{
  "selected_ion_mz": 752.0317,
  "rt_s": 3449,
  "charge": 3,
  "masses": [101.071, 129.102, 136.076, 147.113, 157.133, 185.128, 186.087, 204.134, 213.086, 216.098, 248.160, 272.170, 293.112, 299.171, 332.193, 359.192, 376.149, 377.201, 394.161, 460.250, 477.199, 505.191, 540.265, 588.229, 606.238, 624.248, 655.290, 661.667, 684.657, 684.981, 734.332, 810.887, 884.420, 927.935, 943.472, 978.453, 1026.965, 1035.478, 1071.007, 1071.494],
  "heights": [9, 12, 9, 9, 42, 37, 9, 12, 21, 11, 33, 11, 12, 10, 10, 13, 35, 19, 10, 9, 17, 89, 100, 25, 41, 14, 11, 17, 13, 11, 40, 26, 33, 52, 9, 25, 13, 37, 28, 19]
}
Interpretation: IANTSFDTNMSREEVVQQGK
Confidence in the match: 0.99
Chemical formula: C93H152N28O35S
Monoisotopic mass: 2253.0696 Da
Intensity explained: 44%
Ions assigned:
  147.113 y1
  204.134 y2
  332.193 y3
  460.250 y4
  810.887 y14(2+)
  884.420 y15(2+)
  927.935 y16(2+)
  978.453 y17(2+)
  1035.478 y18(2+)
  1071.007 y19(2+)
  185.128 b2
  299.171 b3
  734.332 b13(2+)
  129.102 y1-H2O
  1026.965 y18-NH3(2+)
  157.133 a2
  186.087 internal-AN
  216.098 internal-NT
  101.071 imm(Q)

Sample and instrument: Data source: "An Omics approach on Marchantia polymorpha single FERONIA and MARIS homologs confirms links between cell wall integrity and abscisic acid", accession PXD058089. Species sampled: Marchantia polymorpha. Sample conditions: run type: fraction series; material: thallus with rhizoids; pooled conditions: Tak-1, Tak-2, Mpfer-1, Mpmri-1; extract: strong cation exchange fractionation; fraction: SCX fraction 7. Digestion was done with trypsin. Instrument: Q Exactive Plus; fragmentation: HCD.